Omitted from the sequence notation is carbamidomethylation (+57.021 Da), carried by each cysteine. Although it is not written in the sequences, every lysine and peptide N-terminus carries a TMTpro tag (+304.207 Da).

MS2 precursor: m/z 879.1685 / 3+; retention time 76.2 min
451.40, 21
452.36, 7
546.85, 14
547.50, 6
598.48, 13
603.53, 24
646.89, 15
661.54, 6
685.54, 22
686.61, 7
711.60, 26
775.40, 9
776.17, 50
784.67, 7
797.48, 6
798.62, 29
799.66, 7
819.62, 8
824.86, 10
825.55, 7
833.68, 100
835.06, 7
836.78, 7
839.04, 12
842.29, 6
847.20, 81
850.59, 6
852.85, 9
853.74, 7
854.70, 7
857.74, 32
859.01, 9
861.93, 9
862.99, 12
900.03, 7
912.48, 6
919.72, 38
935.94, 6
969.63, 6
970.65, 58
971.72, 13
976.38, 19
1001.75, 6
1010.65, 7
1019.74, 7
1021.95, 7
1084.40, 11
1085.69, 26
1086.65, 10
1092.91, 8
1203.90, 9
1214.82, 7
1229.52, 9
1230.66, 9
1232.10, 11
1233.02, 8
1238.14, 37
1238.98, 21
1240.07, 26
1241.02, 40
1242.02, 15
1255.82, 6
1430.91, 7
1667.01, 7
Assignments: 451.40 [y1 +K], 598.48 [y2 +F], 685.54 [y3 +S], 798.62 [y4 +L], 970.65 [y6 +GD], 1085.69 [y7 +N[+0.9840]], 1214.82 [y8 +E], 1430.91 [y10 +SE], 836.78 [y12^2 +QL], 850.59 [b2 +KI], 1092.91 [b4 +NQ], 546.85 [b4^2], 603.53 [b5^2 +L], 646.89 [b6^2 +S], 711.60 [b7^2 +E], 776.17 [b8^2 +E], 833.68 [b9^2 +N[+0.9840]], 861.93 [b10^2 +G], 919.72 [b11^2 +D], 976.38 [b12^2 +L], 1019.74 [b13^2 +S], 1010.65 [b13-18^2], 1084.40 [b14-18^2], 452.36 [y1 iso1], 686.61 [y3 iso1], 799.66 [y4 iso1], 971.72 [y6 iso1], 1086.65 [y7 iso1]
Sequence: KINQLSEEN[+0.9840]GDLSFK (near certain)
Molecular formula: C98[13C]21H194N22[15N]6O37; Calculated mass: 2634.4686 Da; Precursor error: +5.7 ppm; Source protein: Nuclear mitotic apparatus protein 1 (NUMA1, Q14980); Residues: 312-326; Residues the ladder does not order: K1-I2

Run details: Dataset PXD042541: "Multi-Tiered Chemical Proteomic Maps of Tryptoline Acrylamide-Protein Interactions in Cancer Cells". The sample was prepared from Homo sapiens. Sample details: strain: Ramos; material: cells. The peptides result from digestion with trypsin. Tandem mass spectra were obtained by CID. Fragment tolerance: 0.5 m/z.